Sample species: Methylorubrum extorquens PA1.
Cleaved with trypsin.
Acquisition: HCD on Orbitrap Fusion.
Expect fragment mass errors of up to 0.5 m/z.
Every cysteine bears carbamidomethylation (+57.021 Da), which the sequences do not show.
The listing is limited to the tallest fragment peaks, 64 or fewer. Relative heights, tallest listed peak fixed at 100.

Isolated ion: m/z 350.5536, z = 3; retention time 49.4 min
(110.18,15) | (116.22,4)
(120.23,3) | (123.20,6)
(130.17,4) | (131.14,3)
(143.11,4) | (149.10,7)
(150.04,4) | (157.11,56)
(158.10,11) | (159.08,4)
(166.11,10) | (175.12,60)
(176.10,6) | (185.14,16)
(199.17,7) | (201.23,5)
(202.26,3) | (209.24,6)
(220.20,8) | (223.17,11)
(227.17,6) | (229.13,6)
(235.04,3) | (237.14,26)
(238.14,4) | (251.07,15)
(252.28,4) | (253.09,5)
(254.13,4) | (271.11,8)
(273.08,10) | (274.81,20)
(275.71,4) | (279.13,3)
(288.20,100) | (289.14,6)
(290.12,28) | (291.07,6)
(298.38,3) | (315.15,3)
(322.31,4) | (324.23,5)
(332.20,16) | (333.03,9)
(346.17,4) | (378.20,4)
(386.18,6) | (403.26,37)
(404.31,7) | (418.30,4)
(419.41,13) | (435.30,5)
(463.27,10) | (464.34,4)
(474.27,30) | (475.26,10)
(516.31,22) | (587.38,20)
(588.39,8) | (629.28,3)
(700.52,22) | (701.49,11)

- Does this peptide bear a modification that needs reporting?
  No, nothing to report.

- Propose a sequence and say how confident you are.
  #1 LVHLLALDR (prob. 0.99)

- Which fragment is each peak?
  110.18: immonium H
157.11: y1-18
175.12: y1
185.14: a2
223.17: b4-18^2
273.08: y2-17
288.20: b5^2
290.12: y2
322.31: a3
324.23: b6^2
332.20: b3-18
386.18: y3-17
403.26: y3
404.31: y3 isotope
419.41: y7^2
463.27: b4
474.27: y4
475.26: y4 isotope
587.38: y5
588.39: y5 isotope
700.52: y6
701.49: y6 isotope